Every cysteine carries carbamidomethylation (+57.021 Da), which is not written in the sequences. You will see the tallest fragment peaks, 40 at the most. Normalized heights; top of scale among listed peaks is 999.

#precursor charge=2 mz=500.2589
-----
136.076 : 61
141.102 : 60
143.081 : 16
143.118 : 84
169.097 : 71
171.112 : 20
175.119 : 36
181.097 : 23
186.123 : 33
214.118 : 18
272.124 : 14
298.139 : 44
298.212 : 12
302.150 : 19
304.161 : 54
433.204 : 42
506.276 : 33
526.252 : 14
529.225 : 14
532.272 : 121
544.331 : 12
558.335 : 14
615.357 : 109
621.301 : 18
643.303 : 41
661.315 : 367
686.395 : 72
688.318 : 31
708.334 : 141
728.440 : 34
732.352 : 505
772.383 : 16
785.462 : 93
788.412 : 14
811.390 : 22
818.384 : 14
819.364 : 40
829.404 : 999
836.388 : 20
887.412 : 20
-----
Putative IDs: {"GLPAEVEER": "confident, 99%"}
Mods: none; Theoretical neutral mass: 998.5033 Da; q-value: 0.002; Cleavage: one end was not made by the enzyme; Residues whose order the peaks leave open: G1-L2
Marked peaks:
175.119	y1
304.161	y2
433.204	y3
532.272	y4
661.315	y5
732.352	y6
829.404	y7
171.112	b2
643.303	y5-H2O
811.390	y7-H2O
143.118	a2
141.102	PA-CO internal
169.097	PA internal
298.139	PAE internal
526.252	PAEVE internal

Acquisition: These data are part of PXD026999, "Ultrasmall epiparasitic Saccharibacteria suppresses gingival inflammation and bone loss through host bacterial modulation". In terms of species, the sample is from Schaalia odontolytica. Sample conditions: material: cell wall; medium: brain heart infusion (BHI) broth; time: 24 h growth; extract: mutanolysin-released cell wall proteins. Digestion protease: trypsin. Spectra from Orbitrap Fusion.